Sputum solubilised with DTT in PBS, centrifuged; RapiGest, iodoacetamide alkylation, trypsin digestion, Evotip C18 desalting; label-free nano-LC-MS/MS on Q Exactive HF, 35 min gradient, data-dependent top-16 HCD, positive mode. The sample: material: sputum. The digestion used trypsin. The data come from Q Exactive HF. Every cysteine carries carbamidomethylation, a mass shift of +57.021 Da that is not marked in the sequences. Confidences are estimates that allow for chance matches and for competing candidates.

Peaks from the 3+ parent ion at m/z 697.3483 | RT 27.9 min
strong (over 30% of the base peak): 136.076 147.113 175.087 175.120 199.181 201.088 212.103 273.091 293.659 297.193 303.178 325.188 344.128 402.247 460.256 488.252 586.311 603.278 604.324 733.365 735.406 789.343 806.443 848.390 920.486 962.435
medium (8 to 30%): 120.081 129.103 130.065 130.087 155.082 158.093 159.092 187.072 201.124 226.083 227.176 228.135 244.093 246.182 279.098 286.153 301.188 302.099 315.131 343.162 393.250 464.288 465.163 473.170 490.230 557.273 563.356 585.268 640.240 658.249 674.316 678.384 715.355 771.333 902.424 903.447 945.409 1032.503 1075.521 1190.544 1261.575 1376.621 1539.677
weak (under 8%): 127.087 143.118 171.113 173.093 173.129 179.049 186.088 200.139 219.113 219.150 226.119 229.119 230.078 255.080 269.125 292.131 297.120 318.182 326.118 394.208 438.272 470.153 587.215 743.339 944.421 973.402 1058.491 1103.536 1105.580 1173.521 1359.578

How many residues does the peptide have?
Length: 18 residues.

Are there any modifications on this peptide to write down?
Yes. What should be reported: oxidation on W15.

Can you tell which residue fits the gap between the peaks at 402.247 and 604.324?
The gap equals 202.077 and corresponds to tryptophan (W) with oxidation, which has a residue mass of 202.074.

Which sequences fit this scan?
* IIPGGIYDADLNDEW(ox)VQR [high, 90%]

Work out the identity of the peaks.
175.12 y1, 303.18 y2, 402.25 y3, 604.32 y4, 733.37 y5, 848.39 y6, 962.44 y7, 1075.52 y8, 1190.54 y9, 1261.58 y10, 1376.62 y11, 1539.68 y12, 227.18 b2, 438.27 b5, 158.09 y1-NH3, 286.15 y2-NH3, 586.31 y4-H2O, 715.36 y5-H2O, 944.42 y7-H2O, 945.41 y7-NH3, 1058.49 y8-NH3, 1173.52 y9-NH3, 1359.58 y11-NH3, 199.18 a2, 212.10 internal PGG, 228.14 internal GGI, 302.10 internal DAD, 325.19 internal IPGG, 343.16 internal DLN, 465.16 internal YDAD, 488.25 internal PGGIY, 603.28 internal PGGIYD, 136.08 imm Y, 159.09 imm W